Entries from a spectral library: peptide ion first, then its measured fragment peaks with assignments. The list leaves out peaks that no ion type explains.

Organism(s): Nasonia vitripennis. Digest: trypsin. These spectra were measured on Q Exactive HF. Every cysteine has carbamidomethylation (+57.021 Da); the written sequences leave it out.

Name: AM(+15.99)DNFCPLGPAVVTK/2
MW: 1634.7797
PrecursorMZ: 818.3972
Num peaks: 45
120.081 22 immonium F
129.102 29 y_1-H2O
130.086 8 y_1-NH3
143.117 3 int. LG-CO
147.113 17 y_1
155.081 5 b_2-CH4SO
171.113 2 int. LG
173.128 2 int. VT-CO
201.123 3 int. VT
219.079 16 b_2
226.118 3 int. GPA
230.077 6 int. DN
230.150 3 y_2-H2O
248.160 17 y_2
263.068 3 int. M(+15.99)D
268.166 3 int. PLG
270.108 3 b_3-CH4SO
334.106 8 b_3
347.228 18 y_3
377.146 6 int. DNF
384.149 2 b_4-CH4SO
431.123 8 b_4-NH3
436.256 5 int. PLGPA
446.297 6 y_4
448.145 10 b_4
521.285 2 y_10^2+
531.219 7 b_5-CH4SO
535.325 9 int. PLGPAV
567.221 7 a_5
578.193 7 b_5-NH3
595.219 21 b_5
614.386 17 y_6
671.408 35 y_7
691.245 2 b_6-CH4SO
738.222 6 b_6-NH3
755.247 7 b_6
784.496 3 y_8
786.397 3 precursor-CH4SO^2+
809.886 7 precursor-NH3^2+
881.544 100 y_9
1024.540 6 y_10-NH3
1041.574 41 y_10
1188.641 14 y_11
1302.677 5 y_12
1417.708 12 y_13
Confidence in the match: 0.99

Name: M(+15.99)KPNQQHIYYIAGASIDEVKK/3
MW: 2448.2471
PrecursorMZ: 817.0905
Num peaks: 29
212.138 33 b_2-CH4SO
275.207 27 y_2
276.136 39 b_2
374.277 6 y_3
440.707 62 b_7^2+
468.223 15 int. PNQQ
497.250 33 b_8^2+
503.321 8 y_4
570.272 7 b_9-NH3^2+
578.782 52 b_9^2+
605.275 8 int. PNQQH
660.313 78 b_10^2+
716.855 31 b_11^2+
743.352 24 b_6
752.378 19 b_12^2+
780.887 6 b_13^2+
785.425 21 y_14^2+
795.757 8 precursor-CH4SO^3+
880.412 18 b_7
889.494 18 y_8
929.485 8 y_9-NH3
946.516 92 y_9
993.503 10 b_8
1017.557 100 y_10
1087.563 84 y_19^2+
1130.645 43 y_11
1293.709 42 y_12
1456.771 53 y_13
1569.832 8 y_14
Confidence in the match: 0.99

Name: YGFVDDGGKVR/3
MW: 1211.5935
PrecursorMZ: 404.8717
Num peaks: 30
84.081 7 immonium K-NH3
88.040 3 immonium D
120.081 47 immonium F
136.076 100 immonium Y
175.119 10 y_1
177.102 22 int. GF-CO
187.107 2 int. VD-CO
193.097 5 a_2
205.097 15 int. GF
215.102 3 int. VD
219.149 12 int. FV-CO
221.092 7 b_2
247.144 3 int. FV
258.665 8 y_5^2+
274.188 4 y_2
304.165 3 int. GFV
316.180 6 y_6^2+
364.686 2 y_7-H2O^2+
373.692 10 y_7^2+
402.285 1 y_3
414.219 2 y_8-H2O^2+
423.226 14 y_8^2+
459.302 3 y_4
496.758 4 y_9^2+
516.325 13 y_5
525.271 7 y_10^2+
631.350 11 y_6
728.368 2 y_7-H2O
746.378 32 y_7
845.445 12 y_8
Confidence in the match: 0.99